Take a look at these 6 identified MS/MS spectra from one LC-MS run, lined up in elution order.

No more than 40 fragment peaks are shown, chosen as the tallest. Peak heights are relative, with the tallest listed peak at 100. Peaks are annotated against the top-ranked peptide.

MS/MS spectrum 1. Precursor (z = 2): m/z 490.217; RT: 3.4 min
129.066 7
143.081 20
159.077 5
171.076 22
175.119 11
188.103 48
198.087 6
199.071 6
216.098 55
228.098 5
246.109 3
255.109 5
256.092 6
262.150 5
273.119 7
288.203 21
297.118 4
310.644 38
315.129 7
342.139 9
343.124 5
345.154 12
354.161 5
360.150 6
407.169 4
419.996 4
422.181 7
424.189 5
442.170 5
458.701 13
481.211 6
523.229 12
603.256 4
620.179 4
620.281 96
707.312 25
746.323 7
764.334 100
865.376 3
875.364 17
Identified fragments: [(159.08, "int TG"), (175.12, "y1"), (188.10, "a2"), (198.09, "b2-H2O"), (199.07, "b2-NH3"), (216.10, "b2"), (228.10, "int TGS-H2O"), (246.11, "int TGS"), (255.11, "b3-H2O"), (256.09, "b3-NH3"), (262.15, "y2"), (273.12, "b3"), (310.64, "y5++"), (342.14, "b4-H2O"), (343.12, "b4-NH3"), (345.15, "y6-H2O++"), (354.16, "y6++"), (360.15, "b4"), (422.18, "y3"), (424.19, "y8-H2O++"), (481.21, "precursor-H2O++"), (523.23, "y4"), (603.26, "y5-NH3"), (620.28, "y5"), (707.31, "y6"), (746.32, "y7-H2O"), (764.33, "y7"), (865.38, "y8")]
Best hit: NTGSPTC(+57.02)SR
Assignment confidence: confident
Runners-up: none
Bonds covered: 8 of 8 | Species: Marchantia polymorpha

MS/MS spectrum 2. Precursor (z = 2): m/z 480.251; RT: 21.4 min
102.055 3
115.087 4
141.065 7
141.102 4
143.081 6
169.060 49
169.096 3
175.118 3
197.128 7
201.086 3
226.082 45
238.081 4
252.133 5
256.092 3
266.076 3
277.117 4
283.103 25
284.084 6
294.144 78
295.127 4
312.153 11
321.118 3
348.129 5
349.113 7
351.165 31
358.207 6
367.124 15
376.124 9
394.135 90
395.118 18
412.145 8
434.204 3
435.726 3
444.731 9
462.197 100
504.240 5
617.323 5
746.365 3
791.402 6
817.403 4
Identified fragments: [(141.10, "a2"), (169.10, "b2"), (358.21, "y3"), (435.73, "y8-H2O++"), (444.73, "y8++"), (791.40, "y7")]
Best hit: APGTFQPNK
Assignment confidence: probable
Runners-up: none
Bonds covered: 3 of 8

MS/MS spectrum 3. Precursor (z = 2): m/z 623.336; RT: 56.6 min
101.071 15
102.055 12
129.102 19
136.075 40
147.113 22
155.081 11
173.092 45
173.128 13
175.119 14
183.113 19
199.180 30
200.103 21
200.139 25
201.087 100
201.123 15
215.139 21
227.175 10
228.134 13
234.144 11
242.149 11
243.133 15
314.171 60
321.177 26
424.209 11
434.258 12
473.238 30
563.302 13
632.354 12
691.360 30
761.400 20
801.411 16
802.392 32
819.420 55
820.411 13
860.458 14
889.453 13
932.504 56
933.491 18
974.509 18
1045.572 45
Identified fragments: [(101.07, "imm(Q)"), (102.06, "imm(E)"), (173.13, "a2"), (175.12, "y1"), (183.11, "b2-H2O"), (201.12, "b2"), (632.35, "y5"), (761.40, "y6"), (860.46, "y7"), (974.51, "y8")]
Best hit: VTANVEQVMVR
Assignment confidence: probable
Runners-up: none
Bonds covered: 6 of 10

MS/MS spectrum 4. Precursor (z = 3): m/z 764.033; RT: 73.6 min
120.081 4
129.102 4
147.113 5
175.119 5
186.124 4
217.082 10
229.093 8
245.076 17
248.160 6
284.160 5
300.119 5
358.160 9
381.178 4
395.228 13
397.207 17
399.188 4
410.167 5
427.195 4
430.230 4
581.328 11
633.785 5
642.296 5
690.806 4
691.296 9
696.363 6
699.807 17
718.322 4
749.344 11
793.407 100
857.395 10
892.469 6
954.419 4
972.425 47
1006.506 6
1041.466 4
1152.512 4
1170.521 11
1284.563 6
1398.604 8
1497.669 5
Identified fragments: [(120.08, "imm(F)"), (129.10, "y1-H2O"), (147.11, "y1"), (217.08, "a2"), (229.09, "int NN"), (245.08, "b2"), (248.16, "y2"), (300.12, "int PDS"), (358.16, "b3"), (395.23, "y3"), (397.21, "y7++"), (399.19, "int VPDS"), (427.20, "int PTNN"), (581.33, "y5"), (633.79, "b11-H2O++"), (690.81, "b12-H2O++"), (691.30, "b12-NH3++"), (696.36, "y6"), (699.81, "b12++"), (749.34, "b13++"), (793.41, "y7"), (857.40, "b7"), (892.47, "y8"), (954.42, "b8-H2O"), (972.43, "b8"), (1006.51, "y9"), (1152.51, "b10-H2O"), (1170.52, "b10"), (1284.56, "b11"), (1398.60, "b12"), (1497.67, "b13")]
Best hit: DEIVREDDPTNNVPDSVFTK
Assignment confidence: confident
Runners-up: none
Bonds covered: 13 of 19 | Species: Marchantia polymorpha

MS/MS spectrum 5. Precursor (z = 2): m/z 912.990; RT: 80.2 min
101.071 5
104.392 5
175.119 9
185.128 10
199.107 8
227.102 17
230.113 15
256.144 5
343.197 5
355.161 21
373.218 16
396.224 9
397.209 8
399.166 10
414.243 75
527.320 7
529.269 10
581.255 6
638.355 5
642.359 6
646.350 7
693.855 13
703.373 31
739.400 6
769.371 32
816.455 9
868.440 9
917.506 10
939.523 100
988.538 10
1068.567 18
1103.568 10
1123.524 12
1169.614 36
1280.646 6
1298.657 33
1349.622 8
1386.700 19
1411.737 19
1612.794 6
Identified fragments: [(101.07, "imm(Q)"), (175.12, "y1"), (185.13, "b2"), (199.11, "int EP-CO"), (227.10, "int EP"), (230.11, "int TQ"), (343.20, "int TQL"), (355.16, "int DPAA"), (396.22, "b4-H2O"), (397.21, "b4-NH3"), (414.24, "y4"), (527.32, "b5"), (529.27, "y5"), (638.36, "b6-H2O"), (642.36, "y6"), (739.40, "b7-H2O"), (868.44, "b8-H2O"), (939.52, "y9"), (1068.57, "y10"), (1169.61, "y11"), (1280.65, "y12-H2O"), (1298.66, "y12"), (1411.74, "b13")]
Best hit: LATQLETEPSLLDPAAR
Assignment confidence: confident
Runners-up: none
Bonds covered: 9 of 16

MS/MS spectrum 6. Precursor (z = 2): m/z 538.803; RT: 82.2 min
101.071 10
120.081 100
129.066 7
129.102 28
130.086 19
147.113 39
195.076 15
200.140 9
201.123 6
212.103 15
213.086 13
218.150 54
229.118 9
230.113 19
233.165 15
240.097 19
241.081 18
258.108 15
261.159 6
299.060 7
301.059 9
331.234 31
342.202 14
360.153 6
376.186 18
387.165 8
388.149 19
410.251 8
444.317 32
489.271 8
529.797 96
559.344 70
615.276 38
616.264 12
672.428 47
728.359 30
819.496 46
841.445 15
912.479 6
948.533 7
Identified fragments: [(101.07, "a1"), (120.08, "imm(F)"), (129.10, "y1-H2O"), (130.09, "y1-NH3"), (147.11, "y1"), (200.14, "y2-H2O"), (201.12, "y2-NH3"), (218.15, "y2"), (229.12, "int LD"), (230.11, "a2"), (233.17, "int FL-CO"), (240.10, "b2-H2O"), (241.08, "b2-NH3"), (258.11, "b2"), (261.16, "int FL"), (331.23, "y3"), (342.20, "int LDI"), (376.19, "int FLD"), (387.17, "b3-H2O"), (388.15, "b3-NH3"), (410.25, "y7++"), (444.32, "y4"), (489.27, "int FLDI"), (529.80, "precursor-H2O++"), (559.34, "y5"), (615.28, "b5-H2O"), (616.26, "b5-NH3"), (672.43, "y6"), (728.36, "b6-H2O"), (819.50, "y7"), (841.45, "b7-H2O"), (912.48, "b8-H2O"), (948.53, "y8")]
Best hit: QEFLDILAK
Assignment confidence: confident
Runners-up: none
Bonds covered: 8 of 8 | Species: Marchantia polymorpha

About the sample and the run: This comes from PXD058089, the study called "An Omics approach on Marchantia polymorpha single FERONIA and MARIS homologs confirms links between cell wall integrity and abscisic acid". The biological material was derived from Marchantia polymorpha. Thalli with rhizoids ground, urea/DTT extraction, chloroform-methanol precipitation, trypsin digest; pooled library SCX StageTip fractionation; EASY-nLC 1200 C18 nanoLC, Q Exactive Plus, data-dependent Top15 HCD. Conditions of this sample: run type: fraction series; material: thallus with rhizoids; pooled conditions: Tak-1, Tak-2, Mpfer-1, Mpmri-1; extract: strong cation exchange fractionation; fraction: SCX fraction 5. Proteins were proteolysed with trypsin. The peptide ions were fragmented by HCD; the mass spectrometer was Q Exactive Plus.